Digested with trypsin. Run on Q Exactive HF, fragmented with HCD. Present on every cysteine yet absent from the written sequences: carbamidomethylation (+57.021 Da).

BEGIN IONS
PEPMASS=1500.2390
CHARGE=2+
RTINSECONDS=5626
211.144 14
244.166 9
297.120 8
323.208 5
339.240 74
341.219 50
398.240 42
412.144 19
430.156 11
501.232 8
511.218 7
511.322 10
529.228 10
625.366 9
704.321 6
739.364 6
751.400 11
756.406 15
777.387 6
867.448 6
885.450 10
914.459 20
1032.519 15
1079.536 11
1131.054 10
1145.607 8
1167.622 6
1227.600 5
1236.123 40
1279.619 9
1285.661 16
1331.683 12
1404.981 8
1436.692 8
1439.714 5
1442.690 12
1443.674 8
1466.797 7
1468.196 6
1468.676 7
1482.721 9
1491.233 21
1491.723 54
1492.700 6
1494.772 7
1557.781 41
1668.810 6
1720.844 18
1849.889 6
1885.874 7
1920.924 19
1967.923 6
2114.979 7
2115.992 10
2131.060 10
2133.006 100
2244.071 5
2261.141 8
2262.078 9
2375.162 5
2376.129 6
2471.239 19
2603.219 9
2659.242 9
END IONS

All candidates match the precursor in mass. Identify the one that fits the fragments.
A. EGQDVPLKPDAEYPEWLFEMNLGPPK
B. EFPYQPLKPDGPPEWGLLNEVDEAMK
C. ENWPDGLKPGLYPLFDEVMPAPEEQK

A (EGQDVPLKPDAEYPEWLFEMNLGPPK).

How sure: 99%
Peak labels: 211.144 is PL internal, 244.166 is y2, 297.120 is b3-H2O, 323.208 is y3-H2O, 339.240 is PLK internal, 341.219 is y3, 398.240 is y4, 412.144 is b4-H2O, 430.156 is b4, 501.232 is a5, 511.218 is b5-H2O, 511.322 is y5, 529.228 is b5, 625.366 is y6, 739.364 is b7, 756.406 is y7, 885.450 is y8, 1032.519 is y9, 1079.536 is b10, 1131.054 is y19^2, 1145.607 is y10, 1227.600 is y21-NH3^2, 1236.123 is y21^2, 1279.619 is b12, 1285.661 is y22^2, 1331.683 is y11, 1442.690 is b13, 1491.233 is precursor-H2O^2, 1491.723 is precursor-NH3^2, 1557.781 is y13, 1720.844 is y14, 1849.889 is y15, 1920.924 is y16, 1967.923 is b17, 2115.992 is y18-NH3, 2133.006 is y18, 2244.071 is b19, 2471.239 is y21, 2659.242 is b23